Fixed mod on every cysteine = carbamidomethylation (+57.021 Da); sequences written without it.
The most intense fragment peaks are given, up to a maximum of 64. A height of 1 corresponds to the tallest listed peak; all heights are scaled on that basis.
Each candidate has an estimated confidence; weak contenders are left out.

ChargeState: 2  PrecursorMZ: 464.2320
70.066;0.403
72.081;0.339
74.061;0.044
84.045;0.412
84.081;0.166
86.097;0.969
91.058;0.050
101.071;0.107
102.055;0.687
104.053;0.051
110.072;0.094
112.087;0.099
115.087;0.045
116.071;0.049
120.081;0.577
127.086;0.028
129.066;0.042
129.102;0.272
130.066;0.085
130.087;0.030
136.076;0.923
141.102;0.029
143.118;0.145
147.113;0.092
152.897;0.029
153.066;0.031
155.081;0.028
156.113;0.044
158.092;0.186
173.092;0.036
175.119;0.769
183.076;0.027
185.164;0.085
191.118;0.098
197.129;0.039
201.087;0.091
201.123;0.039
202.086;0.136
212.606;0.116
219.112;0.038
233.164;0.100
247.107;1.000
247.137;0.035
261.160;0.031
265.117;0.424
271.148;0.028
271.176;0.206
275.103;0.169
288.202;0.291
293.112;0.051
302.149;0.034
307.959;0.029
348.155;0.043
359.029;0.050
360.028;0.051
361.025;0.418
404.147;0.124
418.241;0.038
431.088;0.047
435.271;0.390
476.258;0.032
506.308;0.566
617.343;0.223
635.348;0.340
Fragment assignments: {"175.119": "y1", "288.202": "y2", "435.271": "y3", "506.308": "y4", "635.348": "y5", "293.112": "b2", "158.092": "y1-NH3", "271.176": "y2-NH3", "418.241": "y3-NH3", "617.343": "y5-H2O", "275.103": "b2-H2O", "404.147": "b3-H2O", "102.055": "a1", "265.117": "a2", "173.092": "int EA-CO", "183.076": "int EA-H2O", "191.118": "int AF-CO", "201.087": "int EA", "219.112": "int AF", "233.164": "int FL-CO", "261.160": "int FL", "348.155": "int EAF", "84.045": "E-H2O immonium", "86.097": "L/I immonium", "112.087": "R-NH3 immonium", "120.081": "F immonium", "136.076": "Y immonium"}
Sequence: EYEAFLR - 0.99
PTMs: none
Calculated mass: 926.4498 Da
Cleavages seen: 5 of 6
Order not shown by the fragments: E1-Y2

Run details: The sample is from Hyphomicrobium sp. MC8b. Experimental condition: strain: MC8b; material: cells; medium: mineral minimal medium; time: exponential phase; genome: PRJEB40967. The peptides result from digestion with trypsin. Recorded on Q Exactive HF.